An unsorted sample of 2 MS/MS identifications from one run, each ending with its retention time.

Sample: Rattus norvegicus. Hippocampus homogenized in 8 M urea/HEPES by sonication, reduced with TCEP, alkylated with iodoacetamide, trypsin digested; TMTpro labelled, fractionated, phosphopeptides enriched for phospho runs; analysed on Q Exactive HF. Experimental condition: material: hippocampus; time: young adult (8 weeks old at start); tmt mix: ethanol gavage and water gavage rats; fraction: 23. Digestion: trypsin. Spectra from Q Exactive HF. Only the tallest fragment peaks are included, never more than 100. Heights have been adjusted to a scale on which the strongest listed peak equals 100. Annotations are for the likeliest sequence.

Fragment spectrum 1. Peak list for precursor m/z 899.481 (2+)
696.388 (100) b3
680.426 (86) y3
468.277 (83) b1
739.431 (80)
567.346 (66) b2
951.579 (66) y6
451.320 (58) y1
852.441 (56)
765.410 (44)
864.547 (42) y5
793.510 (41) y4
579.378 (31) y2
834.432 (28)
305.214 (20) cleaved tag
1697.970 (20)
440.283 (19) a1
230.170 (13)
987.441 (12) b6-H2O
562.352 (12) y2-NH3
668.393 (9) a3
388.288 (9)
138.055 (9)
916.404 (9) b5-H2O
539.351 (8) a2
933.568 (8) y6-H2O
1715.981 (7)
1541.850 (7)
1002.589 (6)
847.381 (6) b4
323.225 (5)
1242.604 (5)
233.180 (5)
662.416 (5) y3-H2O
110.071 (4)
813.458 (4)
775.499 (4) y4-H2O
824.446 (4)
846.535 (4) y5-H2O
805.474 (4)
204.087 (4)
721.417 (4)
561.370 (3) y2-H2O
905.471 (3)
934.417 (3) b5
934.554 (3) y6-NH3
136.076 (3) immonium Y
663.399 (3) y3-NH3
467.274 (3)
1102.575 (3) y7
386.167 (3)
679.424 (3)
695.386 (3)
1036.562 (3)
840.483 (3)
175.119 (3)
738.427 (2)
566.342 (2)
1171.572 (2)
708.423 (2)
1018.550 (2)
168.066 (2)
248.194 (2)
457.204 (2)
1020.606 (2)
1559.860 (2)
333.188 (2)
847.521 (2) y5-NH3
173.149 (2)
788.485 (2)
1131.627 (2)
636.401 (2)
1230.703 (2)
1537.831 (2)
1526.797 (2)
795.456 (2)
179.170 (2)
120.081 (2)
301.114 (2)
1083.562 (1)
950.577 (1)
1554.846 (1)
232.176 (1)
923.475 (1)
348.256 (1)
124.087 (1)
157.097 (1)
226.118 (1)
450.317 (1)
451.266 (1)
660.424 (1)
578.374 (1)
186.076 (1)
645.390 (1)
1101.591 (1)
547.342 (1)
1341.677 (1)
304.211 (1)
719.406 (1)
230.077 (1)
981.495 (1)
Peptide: (tmtpro)-YVEC(triox)SALTQK(tmtpro) (confidence 0.90)
Eluted at 65.9 min

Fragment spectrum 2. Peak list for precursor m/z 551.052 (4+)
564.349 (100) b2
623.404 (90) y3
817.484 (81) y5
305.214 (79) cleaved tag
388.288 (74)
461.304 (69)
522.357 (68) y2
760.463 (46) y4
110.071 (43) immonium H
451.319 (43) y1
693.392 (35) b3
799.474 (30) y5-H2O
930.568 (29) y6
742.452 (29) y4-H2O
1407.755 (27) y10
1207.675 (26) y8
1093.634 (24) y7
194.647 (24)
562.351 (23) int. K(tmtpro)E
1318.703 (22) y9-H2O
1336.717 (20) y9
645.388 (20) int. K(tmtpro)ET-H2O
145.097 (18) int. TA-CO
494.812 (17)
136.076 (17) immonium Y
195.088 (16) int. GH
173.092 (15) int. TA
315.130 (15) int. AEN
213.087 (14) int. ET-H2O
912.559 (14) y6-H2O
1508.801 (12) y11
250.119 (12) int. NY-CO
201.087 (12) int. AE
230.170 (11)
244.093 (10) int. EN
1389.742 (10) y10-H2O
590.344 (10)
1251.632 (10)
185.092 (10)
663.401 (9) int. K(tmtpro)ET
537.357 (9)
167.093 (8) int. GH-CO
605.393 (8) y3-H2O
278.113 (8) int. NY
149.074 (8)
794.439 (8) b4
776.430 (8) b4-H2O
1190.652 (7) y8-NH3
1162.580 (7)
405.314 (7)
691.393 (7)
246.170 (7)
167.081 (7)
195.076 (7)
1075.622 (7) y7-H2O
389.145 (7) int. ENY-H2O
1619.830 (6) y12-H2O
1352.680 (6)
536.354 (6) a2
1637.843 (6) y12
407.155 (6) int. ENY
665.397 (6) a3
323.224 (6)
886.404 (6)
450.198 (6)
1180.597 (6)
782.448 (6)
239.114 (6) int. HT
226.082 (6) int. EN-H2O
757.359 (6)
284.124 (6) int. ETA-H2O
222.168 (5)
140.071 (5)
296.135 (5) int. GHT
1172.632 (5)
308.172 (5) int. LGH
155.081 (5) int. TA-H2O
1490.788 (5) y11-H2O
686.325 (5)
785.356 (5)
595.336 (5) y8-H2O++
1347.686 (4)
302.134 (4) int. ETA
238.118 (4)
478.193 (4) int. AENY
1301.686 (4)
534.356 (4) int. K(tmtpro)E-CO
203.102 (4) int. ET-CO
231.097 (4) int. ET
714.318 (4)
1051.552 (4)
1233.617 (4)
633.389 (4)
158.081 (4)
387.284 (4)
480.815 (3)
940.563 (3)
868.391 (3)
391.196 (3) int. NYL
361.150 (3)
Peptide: MK(tmtpro)ETAENYLGHTAK(tmtpro) (confidence 0.99)
Eluted at 35.2 min